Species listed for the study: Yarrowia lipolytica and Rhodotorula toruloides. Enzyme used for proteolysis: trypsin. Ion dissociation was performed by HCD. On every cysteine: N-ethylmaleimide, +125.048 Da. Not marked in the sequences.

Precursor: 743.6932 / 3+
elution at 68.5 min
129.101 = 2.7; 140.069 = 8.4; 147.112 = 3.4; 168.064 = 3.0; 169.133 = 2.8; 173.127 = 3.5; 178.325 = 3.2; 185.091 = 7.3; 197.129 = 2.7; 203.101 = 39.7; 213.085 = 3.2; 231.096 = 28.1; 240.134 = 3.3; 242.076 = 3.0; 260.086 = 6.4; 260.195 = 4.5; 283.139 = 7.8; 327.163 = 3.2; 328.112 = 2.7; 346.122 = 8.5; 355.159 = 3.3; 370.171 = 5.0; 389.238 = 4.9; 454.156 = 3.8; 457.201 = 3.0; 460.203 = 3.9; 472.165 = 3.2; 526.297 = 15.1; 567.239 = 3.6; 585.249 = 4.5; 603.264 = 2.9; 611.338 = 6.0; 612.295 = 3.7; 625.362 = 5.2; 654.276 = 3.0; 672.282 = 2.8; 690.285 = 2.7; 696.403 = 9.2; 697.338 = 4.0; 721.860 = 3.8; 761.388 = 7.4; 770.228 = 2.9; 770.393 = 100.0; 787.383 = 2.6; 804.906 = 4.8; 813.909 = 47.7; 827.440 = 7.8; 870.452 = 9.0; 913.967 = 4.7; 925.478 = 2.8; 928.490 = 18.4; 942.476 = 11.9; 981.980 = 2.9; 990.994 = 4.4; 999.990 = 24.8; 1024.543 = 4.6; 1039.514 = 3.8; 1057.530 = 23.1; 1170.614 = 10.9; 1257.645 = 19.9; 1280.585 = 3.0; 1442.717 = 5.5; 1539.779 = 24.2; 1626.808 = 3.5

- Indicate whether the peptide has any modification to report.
  Nope.

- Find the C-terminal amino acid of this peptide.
  Lysine [K].

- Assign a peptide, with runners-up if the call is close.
  TEDGSLSPGQSLETMAVHELK
Confidence: 0.99
Other possibilities: -

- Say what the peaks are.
  y(1)-H2O 129.10 | y(1) 147.11 | int(SP) 185.09 | a(2) 203.10 | b(2)-H2O 213.09 | b(2) 231.10 | int(DGS-H2O) 242.08 | int(DGS) 260.09 | y(2) 260.20 | int(PGQ) 283.14 | b(3)-H2O 328.11 | b(3) 346.12 | int(SPGQ) 370.17 | y(3) 389.24 | b(5)-H2O 472.17 | y(4) 526.30 | b(6)-H2O 585.25 | b(6) 603.26 | int(PGQSLE) 612.30 | y(5) 625.36 | b(7)-H2O 672.28 | b(7) 690.29 | y(6) 696.40 | y(13)++ 721.86 | y(14)-H2O++ 761.39 | y(14)++ 770.39 | y(15)-H2O++ 804.91 | y(15)++ 813.91 | y(7) 827.44 | y(16)++ 870.45 | y(17)++ 913.97 | y(8) 928.49 | y(18)++ 942.48 | y(19)-H2O++ 990.99 | y(19)++ 999.99 | y(9)-H2O 1039.51 | y(9) 1057.53 | y(10) 1170.61 | y(11) 1257.65 | y(13) 1442.72 | y(14) 1539.78 | y(15) 1626.81

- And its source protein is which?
  Large ribosomal subunit protein mL46 (Rt10032_c24g6702, A0A511KRX3, Rhodotorula toruloides), residues 122 to 142 (other genes whose proteins hold it: 1).

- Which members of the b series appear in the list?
  b2, b3, b6 and b7.

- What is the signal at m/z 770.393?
  That peak, m/z 770.393, is y(14)++: the last 14 residues (PGQSLETMAVHELK), charge 2+.